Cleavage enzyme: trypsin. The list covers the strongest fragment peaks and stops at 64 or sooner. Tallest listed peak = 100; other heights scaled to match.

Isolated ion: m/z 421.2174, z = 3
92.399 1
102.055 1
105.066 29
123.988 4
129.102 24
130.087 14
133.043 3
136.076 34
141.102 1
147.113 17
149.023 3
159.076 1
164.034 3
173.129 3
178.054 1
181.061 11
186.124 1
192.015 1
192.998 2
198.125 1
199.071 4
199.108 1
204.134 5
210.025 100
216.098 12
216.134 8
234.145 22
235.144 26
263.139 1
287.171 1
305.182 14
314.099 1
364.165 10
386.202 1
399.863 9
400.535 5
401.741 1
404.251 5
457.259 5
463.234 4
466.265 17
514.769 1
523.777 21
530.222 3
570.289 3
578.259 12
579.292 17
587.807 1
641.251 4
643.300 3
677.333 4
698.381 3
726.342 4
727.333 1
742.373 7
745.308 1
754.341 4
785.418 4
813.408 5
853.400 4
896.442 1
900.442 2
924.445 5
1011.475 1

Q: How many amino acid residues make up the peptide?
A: A total of 11 residues.

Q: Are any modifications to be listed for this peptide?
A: No modification to report.

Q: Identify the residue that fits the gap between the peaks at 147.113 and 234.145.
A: Spacing 87.032 -> serine (S), residue mass 87.032.

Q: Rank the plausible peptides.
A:
1. SQDEREIVASK, 0.99

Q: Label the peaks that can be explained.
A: 147.113: y1 +K | 234.145: y2 +S | 305.182: y3 +A | 404.251: y4 +V | 401.741: y7²⁺ +REI | 466.265: y8²⁺ +E | 523.777: y9²⁺ +D | 587.807: y10²⁺ +Q | 216.098: b2 +SQ | 745.308: b6 | 129.102: y1-H2O | 130.087: y1-NH3 | 216.134: y2-H2O | 287.171: y3-H2O | 457.259: y8-H2O²⁺ | 514.769: y9-H2O²⁺ | 579.292: y10-NH3²⁺ | 199.071: b2-NH3 | 314.099: b3-NH3 | 1011.475: b9-NH3 | 530.222: int DERE | 102.055: E immonium

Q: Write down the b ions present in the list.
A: b2 and b6.

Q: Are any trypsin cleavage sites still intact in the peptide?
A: 1, on the C-terminal side of R5.

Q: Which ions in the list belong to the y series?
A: y1, y2, y3, y4, y7, y8, y9 and y10.